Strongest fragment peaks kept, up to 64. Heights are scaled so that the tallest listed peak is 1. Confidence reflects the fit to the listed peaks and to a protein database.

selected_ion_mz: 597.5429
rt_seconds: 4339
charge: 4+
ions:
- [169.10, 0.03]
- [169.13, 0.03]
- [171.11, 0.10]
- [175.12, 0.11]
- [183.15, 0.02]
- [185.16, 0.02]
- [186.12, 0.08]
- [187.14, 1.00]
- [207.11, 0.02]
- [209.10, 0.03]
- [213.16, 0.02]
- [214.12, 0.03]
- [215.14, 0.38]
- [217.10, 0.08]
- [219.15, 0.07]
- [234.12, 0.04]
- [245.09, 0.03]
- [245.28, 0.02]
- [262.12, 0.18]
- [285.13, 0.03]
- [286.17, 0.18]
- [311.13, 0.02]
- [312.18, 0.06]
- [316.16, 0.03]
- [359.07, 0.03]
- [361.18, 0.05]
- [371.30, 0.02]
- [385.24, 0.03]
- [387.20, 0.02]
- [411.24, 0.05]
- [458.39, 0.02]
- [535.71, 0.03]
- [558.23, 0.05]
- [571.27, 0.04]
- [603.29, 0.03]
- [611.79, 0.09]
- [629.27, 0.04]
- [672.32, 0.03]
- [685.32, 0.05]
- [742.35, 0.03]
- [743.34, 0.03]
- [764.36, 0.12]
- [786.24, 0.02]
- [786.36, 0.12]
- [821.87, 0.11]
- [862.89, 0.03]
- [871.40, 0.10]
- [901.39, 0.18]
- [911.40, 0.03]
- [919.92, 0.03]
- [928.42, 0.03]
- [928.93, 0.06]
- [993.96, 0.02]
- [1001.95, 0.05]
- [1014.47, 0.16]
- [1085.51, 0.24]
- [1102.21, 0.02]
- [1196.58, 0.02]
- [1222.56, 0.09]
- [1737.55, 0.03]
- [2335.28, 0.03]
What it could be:
* TLAVFNVDGTFHAIDNTC[Carbamidomethyl]VHR | 99%
Intensity explained: 81%; From protein: Dioxygenase, ferredoxin subunit (NITMOv2_2064, A0A0K2GC00); Position in protein: 27-47; Residues whose order the peaks leave open: T1-L2, G9-T10
Interpreted peaks: y1 at 175.12, y2 at 312.18, y3 at 411.24, y4 at 571.27, y5 at 672.32, y6 at 786.36, y7 at 901.39, y8 at 1014.47, y9 at 1085.51, y10 at 1222.56, y10²⁺ at 611.79, y11²⁺ at 685.32, y13²⁺ at 764.36, y14²⁺ at 821.87, y15²⁺ at 871.40, y16²⁺ at 928.42, y17²⁺ at 1001.95, b2 at 215.14, b3 at 286.17, b4 at 385.24, y15-NH3²⁺ at 862.89, y16-NH3²⁺ at 919.92, a2 at 187.14, internal-AV at 171.11, internal-NV-CO at 186.12, internal-HA at 209.10, internal-NV at 214.12, internal-FN-CO at 234.12, internal-FN at 262.12, internal-FH at 285.13, internal-VFN at 361.18, y16²⁺ iso1 at 928.93

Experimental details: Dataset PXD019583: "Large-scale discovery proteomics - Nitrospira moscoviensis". Sample: Nitrospira moscoviensis. Conditions of this sample: run type: fraction series; strain: M-1; genome: NZ_CP011801.1; material: cells; medium: NOB mineral salts medium with nitrite; setting: membrane bioreactor, steady state; extract: soluble protein fraction, high pH reversed-phase fractionated; fraction: high pH fraction 8. The digesting enzyme was trypsin. The mass spectrometer used for acquisition was Q Exactive.